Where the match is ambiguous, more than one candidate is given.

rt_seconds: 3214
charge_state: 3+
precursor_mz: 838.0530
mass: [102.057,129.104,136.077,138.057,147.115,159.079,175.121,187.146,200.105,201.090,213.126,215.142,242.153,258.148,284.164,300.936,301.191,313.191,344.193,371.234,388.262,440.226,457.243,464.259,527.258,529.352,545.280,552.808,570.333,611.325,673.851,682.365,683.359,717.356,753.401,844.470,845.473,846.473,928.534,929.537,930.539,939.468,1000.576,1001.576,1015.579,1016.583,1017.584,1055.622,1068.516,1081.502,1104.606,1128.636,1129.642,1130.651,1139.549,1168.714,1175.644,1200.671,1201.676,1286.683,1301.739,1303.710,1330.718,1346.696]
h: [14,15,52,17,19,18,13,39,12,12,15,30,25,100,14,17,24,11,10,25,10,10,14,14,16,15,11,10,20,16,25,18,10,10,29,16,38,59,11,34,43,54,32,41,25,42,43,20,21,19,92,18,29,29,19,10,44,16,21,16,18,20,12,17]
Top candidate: AM[Oxidation]DDLKLDYYEAEGEAAFYGPK
Confidence: probable
Modified residues: oxidation on M2
Molecular formula: C113H162N24O39S
Theoretical neutral mass: 2511.1152 Da
Precursor mass error: +8.7 ppm
Share of listed intensity explained: 21%
Order not shown by the fragments: A1-Y9, Y10-E11, G14-E15, G20-P21
Annotation: 102.057 = imm(E), 129.104 = y1-H2O+, 136.077 = imm(Y), 147.115 = y1+, 284.164 = y3-NH3+, 301.191 = y3+, 464.259 = y4+, 611.325 = y5+, 682.365 = y6+, 753.401 = y7+, 939.468 = y9+, 1068.516 = y10+, 1081.502 = b9+, 1139.549 = y11+

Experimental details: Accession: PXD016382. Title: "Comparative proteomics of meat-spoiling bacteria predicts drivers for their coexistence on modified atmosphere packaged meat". Recorded for this sample: material: bacterial cells; medium: meat simulation medium; time: exponential growth phase. Digestion enzyme: trypsin. Peptides were fragmented with HCD and the spectra were recorded on Q Exactive HF-X.